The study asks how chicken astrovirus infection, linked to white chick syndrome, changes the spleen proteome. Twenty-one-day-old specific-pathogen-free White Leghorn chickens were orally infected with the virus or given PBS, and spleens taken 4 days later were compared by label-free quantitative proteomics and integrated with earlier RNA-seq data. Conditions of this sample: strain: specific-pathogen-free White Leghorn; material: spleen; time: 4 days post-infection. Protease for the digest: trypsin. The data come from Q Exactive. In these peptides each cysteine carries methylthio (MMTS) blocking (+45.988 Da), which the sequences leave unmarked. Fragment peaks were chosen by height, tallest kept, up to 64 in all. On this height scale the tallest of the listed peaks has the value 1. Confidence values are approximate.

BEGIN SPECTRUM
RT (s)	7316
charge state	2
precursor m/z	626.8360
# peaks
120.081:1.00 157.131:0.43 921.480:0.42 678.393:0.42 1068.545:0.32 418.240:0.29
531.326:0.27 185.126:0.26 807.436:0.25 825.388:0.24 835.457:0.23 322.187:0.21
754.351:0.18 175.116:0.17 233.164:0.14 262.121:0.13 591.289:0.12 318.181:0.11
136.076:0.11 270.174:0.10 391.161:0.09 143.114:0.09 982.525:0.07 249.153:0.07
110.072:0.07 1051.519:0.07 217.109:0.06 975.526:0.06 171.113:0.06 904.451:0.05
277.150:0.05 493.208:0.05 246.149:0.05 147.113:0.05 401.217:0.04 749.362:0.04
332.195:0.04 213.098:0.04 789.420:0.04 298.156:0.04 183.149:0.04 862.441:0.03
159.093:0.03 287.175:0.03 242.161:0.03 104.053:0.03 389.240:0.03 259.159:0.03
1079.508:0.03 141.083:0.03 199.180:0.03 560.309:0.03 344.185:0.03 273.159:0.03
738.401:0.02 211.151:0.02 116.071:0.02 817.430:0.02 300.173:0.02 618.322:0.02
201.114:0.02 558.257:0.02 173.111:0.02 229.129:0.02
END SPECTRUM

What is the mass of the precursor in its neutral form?
In daltons, 1251.657, from (m/z − 1.00728) × 2.

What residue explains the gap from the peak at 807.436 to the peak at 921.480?
Gap: 114.044 | Match: asparagine (N) | Residue mass: 114.043

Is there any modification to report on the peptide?
Modifications to report: none.

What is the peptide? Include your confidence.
{"ALFNEFITAAR": "99%"}

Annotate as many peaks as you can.
120.081 = imm. F; 157.131 = a2; 175.116 = y1; 185.126 = b2; 229.129 = y2-NH3; 332.195 = b3; 391.161 = int FNE; 401.217 = y4-NH3; 418.240 = y4; 531.326 = y5; 558.257 = b5-NH3; 618.322 = prec-NH3++; 678.393 = y6; 789.420 = y7-H2O; 807.436 = y7; 817.430 = b7-H2O; 904.451 = y8-NH3; 921.480 = y8; 1051.519 = y9-NH3; 1068.545 = y9